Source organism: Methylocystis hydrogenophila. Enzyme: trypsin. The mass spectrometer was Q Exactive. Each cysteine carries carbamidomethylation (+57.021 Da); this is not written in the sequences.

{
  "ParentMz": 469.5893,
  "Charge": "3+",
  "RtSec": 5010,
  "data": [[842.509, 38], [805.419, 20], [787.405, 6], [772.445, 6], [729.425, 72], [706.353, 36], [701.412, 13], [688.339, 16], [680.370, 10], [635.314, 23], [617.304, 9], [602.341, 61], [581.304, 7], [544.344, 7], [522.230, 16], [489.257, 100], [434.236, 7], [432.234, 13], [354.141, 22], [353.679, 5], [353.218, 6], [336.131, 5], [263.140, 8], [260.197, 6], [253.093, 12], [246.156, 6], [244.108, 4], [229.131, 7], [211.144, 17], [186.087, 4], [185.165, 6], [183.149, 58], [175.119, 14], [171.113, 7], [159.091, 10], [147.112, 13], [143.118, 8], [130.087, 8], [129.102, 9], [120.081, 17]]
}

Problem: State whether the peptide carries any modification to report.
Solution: No modification to report.

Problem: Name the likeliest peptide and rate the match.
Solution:
1. DHTPALAVLGWAR | 0.99

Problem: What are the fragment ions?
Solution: y1 at 175.119, y2 at 246.156, y3 at 432.234, y4 at 489.257, y5 at 602.341, y6 at 701.412, y7 at 772.445, b2 at 253.093, b3 at 354.141, b5 at 522.230, b6 at 635.314, b7 at 706.353, b7 2+ at 353.679, b8 at 805.419, b11 2+ at 581.304, y2-NH3 at 229.131, b3-H2O at 336.131, b6-H2O at 617.304, b7-H2O at 688.339, b8-H2O at 787.405, int AV-CO at 143.118, int AV at 171.113, int GW at 244.108, int PALA at 353.218, imm W at 159.091

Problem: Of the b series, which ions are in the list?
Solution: b2, b3, b5, b6, b7, b8 and b11.

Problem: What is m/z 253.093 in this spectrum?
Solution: m/z 253.093: b2, the first 2 residues (DH), charge 1+.

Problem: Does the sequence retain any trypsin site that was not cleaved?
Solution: None.